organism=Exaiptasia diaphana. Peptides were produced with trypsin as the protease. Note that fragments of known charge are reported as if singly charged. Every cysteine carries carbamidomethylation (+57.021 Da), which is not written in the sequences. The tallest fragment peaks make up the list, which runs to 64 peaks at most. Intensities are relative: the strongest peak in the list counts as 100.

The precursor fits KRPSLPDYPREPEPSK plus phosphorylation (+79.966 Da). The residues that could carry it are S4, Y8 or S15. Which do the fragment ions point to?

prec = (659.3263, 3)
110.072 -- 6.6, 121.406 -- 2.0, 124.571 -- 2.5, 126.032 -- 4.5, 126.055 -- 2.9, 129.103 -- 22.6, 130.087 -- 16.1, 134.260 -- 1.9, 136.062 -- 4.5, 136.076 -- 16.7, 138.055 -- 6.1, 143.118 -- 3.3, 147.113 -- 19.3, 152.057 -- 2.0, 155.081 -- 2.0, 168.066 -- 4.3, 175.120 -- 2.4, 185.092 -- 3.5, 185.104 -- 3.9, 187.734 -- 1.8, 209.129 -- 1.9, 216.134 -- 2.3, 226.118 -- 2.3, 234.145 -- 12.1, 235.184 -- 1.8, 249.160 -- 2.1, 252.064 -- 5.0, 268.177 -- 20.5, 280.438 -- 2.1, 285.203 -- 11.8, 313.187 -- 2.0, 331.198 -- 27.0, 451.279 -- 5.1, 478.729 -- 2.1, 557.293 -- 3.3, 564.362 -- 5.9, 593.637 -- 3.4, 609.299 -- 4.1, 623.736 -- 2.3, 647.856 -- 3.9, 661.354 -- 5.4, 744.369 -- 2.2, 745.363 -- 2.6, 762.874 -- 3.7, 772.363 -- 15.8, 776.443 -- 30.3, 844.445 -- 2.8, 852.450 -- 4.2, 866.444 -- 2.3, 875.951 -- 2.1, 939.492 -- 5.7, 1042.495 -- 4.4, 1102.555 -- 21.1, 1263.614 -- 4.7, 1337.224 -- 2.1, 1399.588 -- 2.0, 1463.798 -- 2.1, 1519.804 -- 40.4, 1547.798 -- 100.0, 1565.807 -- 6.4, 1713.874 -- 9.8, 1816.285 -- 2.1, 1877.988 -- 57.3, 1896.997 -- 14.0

The residue carrying it is S4: KRPS(ph)LPDYPREPEPSK. The ion evidence from y10++ at 609.299 and y9+ at 1102.555 matches a modified S4 and not a modification on Y8. ion(s): y2+ at 234.145, y3+ at 331.198 and y9+ at 1102.555 | fits: S4 | does not fit: S15.

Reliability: 99%
Peak identities: y1-H2O+ at 129.103; y1-NH3+ at 130.087; immonium Y at 136.076; y1+ at 147.113; int(PS) at 185.092; y2-H2O+ at 216.134; y2+ at 234.145; b2-NH3+ at 268.177; b2+ at 285.203; y3-H2O+ at 313.187; y3+ at 331.198; b4-H3PO4+ at 451.279; y5+ at 557.293; b5-H3PO4+ at 564.362; y10++ at 609.299; b11-H3PO4++ at 661.354; b7-H3PO4+ at 776.443; b15-H3PO4++ at 866.444; y8+ at 939.492; y9+ at 1102.555; b13-H3PO4+ at 1547.798